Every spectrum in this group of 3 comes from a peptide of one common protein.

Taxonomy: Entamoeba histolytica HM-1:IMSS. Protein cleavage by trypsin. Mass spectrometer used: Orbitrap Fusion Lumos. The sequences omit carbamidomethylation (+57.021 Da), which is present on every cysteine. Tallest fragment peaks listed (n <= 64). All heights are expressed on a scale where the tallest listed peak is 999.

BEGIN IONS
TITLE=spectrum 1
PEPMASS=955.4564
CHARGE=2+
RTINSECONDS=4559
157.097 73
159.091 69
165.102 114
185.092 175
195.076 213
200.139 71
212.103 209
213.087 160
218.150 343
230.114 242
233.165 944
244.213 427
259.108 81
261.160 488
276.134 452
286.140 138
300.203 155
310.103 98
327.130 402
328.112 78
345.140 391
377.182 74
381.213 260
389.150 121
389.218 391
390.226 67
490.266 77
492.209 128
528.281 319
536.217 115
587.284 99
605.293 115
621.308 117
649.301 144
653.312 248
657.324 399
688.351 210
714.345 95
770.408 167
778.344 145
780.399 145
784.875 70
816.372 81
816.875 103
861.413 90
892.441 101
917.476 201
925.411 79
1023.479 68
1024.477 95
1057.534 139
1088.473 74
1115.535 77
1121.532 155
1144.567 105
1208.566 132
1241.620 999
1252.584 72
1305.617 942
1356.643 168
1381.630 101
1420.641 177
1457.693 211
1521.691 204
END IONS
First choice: LFQTDPSGM[Oxidation]FIEFYAK (confidence 0.99)
Assigned peaks: 218.150 y2, 381.213 y3, 528.281 y4, 657.324 y5, 770.408 y6, 917.476 y7, 1121.532 y9, 1208.566 y10, 1305.617 y11, 653.312 y11(2+), 1420.641 y12, 1521.691 y13, 261.160 b2, 389.218 b3, 490.266 b4, 605.293 b5, 200.139 y2-H2O, 1057.534 y9-CH4SO, 1144.567 y10-CH4SO, 1241.620 y11-CH4SO, 1356.643 y12-CH4SO, 1457.693 y13-CH4SO, 816.372 y14-H2O(2+), 587.284 b5-H2O, 233.165 a2, 157.097 internal PS-CO, 185.092 internal PS, 212.103 internal QT-H2O, 213.087 internal DP, 230.114 internal QT, 276.134 internal FQ, 327.130 internal QTD-H2O, 345.140 internal QTD, 377.182 internal FQT, 389.150 internal PSGM[Oxidation], 492.209 internal FQTD, 536.217 internal PSGM[Oxidation]F, 649.301 internal PSGM[Oxidation]FI, 816.875 y14-H2O(2+) 13C

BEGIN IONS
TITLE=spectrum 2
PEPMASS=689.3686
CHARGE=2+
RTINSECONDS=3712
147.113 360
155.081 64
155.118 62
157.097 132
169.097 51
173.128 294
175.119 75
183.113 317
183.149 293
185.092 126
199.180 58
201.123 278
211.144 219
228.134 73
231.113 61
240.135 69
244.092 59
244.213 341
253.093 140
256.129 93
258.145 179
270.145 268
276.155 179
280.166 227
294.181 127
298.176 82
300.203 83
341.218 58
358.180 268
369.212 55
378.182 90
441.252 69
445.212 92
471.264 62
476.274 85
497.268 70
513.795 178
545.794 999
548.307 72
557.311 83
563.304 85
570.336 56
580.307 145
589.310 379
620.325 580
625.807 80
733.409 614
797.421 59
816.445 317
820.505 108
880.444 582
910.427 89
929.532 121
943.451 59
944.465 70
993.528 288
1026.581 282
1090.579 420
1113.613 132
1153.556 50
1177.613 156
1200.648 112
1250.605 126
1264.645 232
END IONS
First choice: ISSPLM[Oxidation]LGSSIEK (confidence 0.99)
Assigned peaks: 147.113 y1, 276.155 y2, 476.274 y4, 563.304 y5, 620.325 y6, 733.409 y7, 880.444 y8, 993.528 y9, 497.268 y9(2+), 1090.579 y10, 545.794 y10(2+), 1177.613 y11, 589.310 y11(2+), 1264.645 y12, 201.123 b2, 258.145 y2-H2O, 816.445 y8-CH4SO, 929.532 y9-CH4SO, 1026.581 y10-CH4SO, 513.795 y10-CH4SO(2+), 1113.613 y11-CH4SO, 557.311 y11-CH4SO(2+), 580.307 y11-H2O(2+), 1200.648 y12-CH4SO, 183.113 b2-H2O, 270.145 b3-H2O, 797.421 b8-H2O, 173.128 a2, 157.097 internal SP-CO, 183.149 internal PL-CO, 185.092 internal SP, 211.144 internal PL, 280.166 internal SPL-H2O, 298.176 internal SPL, 358.180 internal PLM[Oxidation], 445.212 internal SPLM[Oxidation], 471.264 internal PLM[Oxidation]L

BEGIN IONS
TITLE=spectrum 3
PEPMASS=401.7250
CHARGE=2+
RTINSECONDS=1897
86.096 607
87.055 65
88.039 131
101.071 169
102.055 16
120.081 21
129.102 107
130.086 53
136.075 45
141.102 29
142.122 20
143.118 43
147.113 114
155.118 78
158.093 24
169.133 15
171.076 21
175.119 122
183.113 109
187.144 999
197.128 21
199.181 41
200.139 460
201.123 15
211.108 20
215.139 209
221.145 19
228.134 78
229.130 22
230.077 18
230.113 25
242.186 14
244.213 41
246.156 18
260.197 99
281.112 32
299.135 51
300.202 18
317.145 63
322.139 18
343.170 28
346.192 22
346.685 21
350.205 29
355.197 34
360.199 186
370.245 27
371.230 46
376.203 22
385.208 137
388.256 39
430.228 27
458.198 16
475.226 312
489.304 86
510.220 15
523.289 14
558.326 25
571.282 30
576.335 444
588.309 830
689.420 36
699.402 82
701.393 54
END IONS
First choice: TLIDNAR (confidence 0.99)
Assigned peaks: 175.119 y1, 246.156 y2, 360.199 y3, 475.226 y4, 588.309 y5, 701.393 y6, 215.139 b2, 158.093 y1-NH3, 229.130 y2-NH3, 343.170 y3-NH3, 458.198 y4-NH3, 571.282 y5-NH3, 197.128 b2-H2O, 187.144 a2, 230.077 internal DN, 86.096 imm. L/I, 87.055 imm. N, 88.039 imm. D
Probable second peptide in the scan: NLSTQLK/2 at m/z 402.24, with 147.113 y1, 228.134 b2, 260.197 y2, 388.256 y3, 489.304 y4, 576.335 y5, 689.420 y6

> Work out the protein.
Proteasome subunit alpha type-5 (EHI_004760, Q94561).

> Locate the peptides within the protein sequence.
ISSPLMLGSSIEK (54-66), TLIDNAR (87-93), LFQTDPSGMFIEFYAK (153-168).

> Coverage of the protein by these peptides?
They cover 15% of the protein, 36 of its 247 residues.